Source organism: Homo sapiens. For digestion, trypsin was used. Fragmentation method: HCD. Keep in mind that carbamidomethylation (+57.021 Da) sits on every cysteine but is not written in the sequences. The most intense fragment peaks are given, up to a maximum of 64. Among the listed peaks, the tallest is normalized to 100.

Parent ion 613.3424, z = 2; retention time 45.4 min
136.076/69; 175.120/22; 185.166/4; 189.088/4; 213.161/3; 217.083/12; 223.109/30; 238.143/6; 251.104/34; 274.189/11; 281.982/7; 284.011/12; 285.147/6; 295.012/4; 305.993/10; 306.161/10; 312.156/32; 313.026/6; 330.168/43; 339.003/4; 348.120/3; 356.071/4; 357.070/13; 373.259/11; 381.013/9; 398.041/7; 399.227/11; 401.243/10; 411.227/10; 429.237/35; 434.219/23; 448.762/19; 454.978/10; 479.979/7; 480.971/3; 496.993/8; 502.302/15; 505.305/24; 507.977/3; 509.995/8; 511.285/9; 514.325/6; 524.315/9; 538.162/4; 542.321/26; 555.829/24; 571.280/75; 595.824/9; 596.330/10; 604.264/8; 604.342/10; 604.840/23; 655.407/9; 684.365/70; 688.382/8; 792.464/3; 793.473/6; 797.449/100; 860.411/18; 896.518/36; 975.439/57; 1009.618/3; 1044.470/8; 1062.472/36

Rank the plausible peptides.
#1 N[Deamidated]TLVLLHQMR (prob. 0.99)

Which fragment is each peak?
175.12: y1
306.16: y2
434.22: y3
571.28: y4
684.37: y5
797.45: y6
399.23: y6++
896.52: y7
448.76: y7++
505.31: y8++
555.83: y9++
217.08: b2
330.17: b3
429.24: b4
542.32: b5
655.41: b6
792.46: b7
312.16: b3-H2O
411.23: b4-H2O
524.32: b5-H2O
189.09: a2
401.24: a4
514.33: a5
604.34: precursor-H2O++
185.17: int(LV-CO)
213.16: int(LV)

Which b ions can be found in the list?
b2, b3, b4, b5, b6 and b7.

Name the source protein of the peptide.
Interferon omega-1 (IFNW1, P05000), residues 36 to 45.

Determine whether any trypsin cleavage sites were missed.
Zero.

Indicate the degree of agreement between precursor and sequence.
The deviation from the calculated m/z of 613.3397 is +4.4 ppm.